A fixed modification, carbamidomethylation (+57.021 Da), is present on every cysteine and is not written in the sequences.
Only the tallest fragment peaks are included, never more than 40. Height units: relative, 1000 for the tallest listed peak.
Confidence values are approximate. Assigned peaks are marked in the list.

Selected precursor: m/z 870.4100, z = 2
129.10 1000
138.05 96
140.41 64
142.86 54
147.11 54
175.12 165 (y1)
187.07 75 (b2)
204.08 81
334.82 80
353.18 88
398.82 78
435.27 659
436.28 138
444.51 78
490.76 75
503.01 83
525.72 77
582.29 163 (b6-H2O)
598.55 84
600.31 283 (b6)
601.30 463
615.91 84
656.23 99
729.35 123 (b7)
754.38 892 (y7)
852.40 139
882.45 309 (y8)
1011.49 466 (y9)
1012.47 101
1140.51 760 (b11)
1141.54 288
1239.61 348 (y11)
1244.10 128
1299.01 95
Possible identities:
1. ADGEKVEEQPGEQAPR: 99%
Theoretical neutral mass: 1738.8122 Da
Bonds covered: 8 of 15
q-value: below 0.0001

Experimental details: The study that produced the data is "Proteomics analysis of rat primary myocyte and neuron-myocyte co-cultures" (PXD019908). The sample under study is from Rattus norvegicus. The protein sample was treated with trypsin for digestion. Instrument used: Q Exactive.